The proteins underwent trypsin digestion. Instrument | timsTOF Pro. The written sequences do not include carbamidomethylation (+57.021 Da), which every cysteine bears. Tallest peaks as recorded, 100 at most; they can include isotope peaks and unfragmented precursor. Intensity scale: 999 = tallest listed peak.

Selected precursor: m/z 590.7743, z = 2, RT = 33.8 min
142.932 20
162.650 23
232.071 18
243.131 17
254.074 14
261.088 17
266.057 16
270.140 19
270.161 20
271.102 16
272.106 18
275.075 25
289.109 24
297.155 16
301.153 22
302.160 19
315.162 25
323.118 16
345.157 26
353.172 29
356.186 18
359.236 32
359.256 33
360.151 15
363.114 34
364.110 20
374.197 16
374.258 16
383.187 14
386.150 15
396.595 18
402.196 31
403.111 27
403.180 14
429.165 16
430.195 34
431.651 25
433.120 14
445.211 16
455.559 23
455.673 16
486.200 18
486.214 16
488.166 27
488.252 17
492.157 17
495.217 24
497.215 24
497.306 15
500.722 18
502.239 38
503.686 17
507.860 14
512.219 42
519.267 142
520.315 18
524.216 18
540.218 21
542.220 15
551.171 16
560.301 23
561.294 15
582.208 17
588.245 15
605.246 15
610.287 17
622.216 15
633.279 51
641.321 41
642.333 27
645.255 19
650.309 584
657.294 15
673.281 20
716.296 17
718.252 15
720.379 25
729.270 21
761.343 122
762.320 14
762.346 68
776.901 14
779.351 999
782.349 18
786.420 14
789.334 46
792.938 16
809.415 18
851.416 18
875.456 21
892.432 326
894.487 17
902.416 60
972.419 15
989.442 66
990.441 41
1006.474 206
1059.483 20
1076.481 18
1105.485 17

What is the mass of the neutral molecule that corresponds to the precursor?
Subtract 1.00728 from the m/z and multiply the result by 2: 1179.534 Da.

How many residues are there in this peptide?
10 residues long.

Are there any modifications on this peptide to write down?
None to report.

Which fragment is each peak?
359.236: y3+, 519.267: y4+, 650.309: y5+, 779.351: y6+, 892.432: y7+, 1006.474: y8+, 289.109: b3+, 402.196: b4+, 502.239: y4-NH3+, 633.279: y5-NH3+, 761.343: y6-H2O+, 762.320: y6-NH3+, 989.442: y8-NH3+, 1076.481: y9-NH3+, 271.102: b3-H2O+, 645.255: b6-NH3+, 232.071: int CA, 243.131: int LE, 261.088: int EM, 297.155: int SNL-H2O, 315.162: int SNL, 345.157: int CAI, 363.114: int MCA, 492.157: int EMCA, 762.346: y6-H2O+ isotope, 990.441: y8-NH3+ isotope

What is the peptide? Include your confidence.
SSNLEMCAIR, very strong

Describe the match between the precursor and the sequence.
Calculated m/z: 590.7761; error: -3.0 ppm.

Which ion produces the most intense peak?
m/z 779.351, ion y6+, the last 6 residues (EMCAIR), charge 1+.

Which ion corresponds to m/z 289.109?
m/z 289.109 is assigned as b3+, that is, the first 3 residues (SSN), charge 1+.

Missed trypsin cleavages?
No, none.